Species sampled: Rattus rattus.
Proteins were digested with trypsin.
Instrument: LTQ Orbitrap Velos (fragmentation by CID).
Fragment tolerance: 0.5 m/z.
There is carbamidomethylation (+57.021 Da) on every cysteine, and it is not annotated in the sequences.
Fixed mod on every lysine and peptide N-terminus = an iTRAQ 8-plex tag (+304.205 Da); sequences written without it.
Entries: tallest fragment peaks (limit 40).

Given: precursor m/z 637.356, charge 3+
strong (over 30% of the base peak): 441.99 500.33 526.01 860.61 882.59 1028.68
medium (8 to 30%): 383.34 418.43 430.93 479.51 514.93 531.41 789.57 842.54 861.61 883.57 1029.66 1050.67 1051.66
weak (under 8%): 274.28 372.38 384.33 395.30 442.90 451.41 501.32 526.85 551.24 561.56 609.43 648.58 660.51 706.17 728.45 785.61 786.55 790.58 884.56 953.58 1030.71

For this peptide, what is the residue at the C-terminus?
R, arginine.

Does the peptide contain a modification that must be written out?
None.

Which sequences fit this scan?
IIEEAPAPGIDPEVR
Estimated confidence: almost certain

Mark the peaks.
274.28 -> y2, 418.43 -> b1, 430.93 -> b5^2, 441.99 -> y8^2, 479.51 -> b6^2, 500.33 -> y4, 501.32 -> y4 M+1, 514.93 -> b7^2, 526.01 -> y10^2, 531.41 -> b2, 561.56 -> y11^2, 648.58 -> b10^2, 660.51 -> b3, 706.17 -> b11^2, 728.45 -> y6, 785.61 -> y7, 786.55 -> y7 M+1, 789.57 -> b4, 790.58 -> b4 M+1, 842.54 -> b5-H2O, 860.61 -> b5, 861.61 -> b5 M+1, 882.59 -> y8, 883.57 -> y8 M+1, 953.58 -> y9, 1028.68 -> b7, 1029.66 -> b7 M+1, 1050.67 -> y10, 1051.66 -> y10 M+1

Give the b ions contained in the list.
b1, b2, b3, b4, b5, b6, b7, b10 and b11.